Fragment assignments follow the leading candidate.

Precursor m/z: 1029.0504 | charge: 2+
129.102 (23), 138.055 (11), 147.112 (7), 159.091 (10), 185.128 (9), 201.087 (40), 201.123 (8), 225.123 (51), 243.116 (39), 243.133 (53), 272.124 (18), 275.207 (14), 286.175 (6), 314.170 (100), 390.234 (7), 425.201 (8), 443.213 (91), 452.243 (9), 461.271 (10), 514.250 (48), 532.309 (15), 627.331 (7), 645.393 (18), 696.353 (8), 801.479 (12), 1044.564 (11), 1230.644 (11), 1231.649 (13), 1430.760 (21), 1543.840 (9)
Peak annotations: y1 +K = 147.112; y2 +K = 275.207; y3 +D = 390.234; y4 +A = 461.271; y5 +A = 532.309; y6 +L = 645.393; y8 +GV = 801.479; y10 +NE = 1044.564; y11 +W = 1230.644; y13 +SL = 1430.760; y14 +I = 1543.840; b2 +[Acetyl]-SL = 243.133; b3 +A = 314.170; b4 +E = 443.213; b5 +A = 514.250; b6 +I = 627.331; y1-18 = 129.102; b2-18 = 225.123; b4-18 = 425.201; b7-18 = 696.353; a3 = 286.175; internal LA = 185.128; internal AE = 201.087; internal IS = 201.123; internal AEA = 272.124; imm(W) = 159.091; y11 isotope = 1231.649
First choice: [Acetyl]-SLAEAISLWNEGVLAADKK
Estimated confidence: secure, 99%
Modified residues: acetylation on the N-terminus | Molecular formula: C92H149N23O30 | Calculated monoisotopic mass: 2056.0841 Da | Precursor mass error: +1.1 ppm | Share of listed intensity explained: 91% | Cleavages seen: 14 of 18 | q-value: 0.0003 | Protein: Neutrophil cytosol factor 2 (NCF2, F6T8Y6) | Precursor neutral mass: 2056.086 Da | Stretches of unproven order: S1-L2, S7-L8, N10-E11, G12-V13

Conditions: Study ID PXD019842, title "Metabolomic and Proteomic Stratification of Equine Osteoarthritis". Material from Equus caballus was analysed. Sample details: material: synovial fluid; extract: ProteoMiner depleted. Proteins were subjected to digestion with trypsin. Acquisition was done on Q Exactive.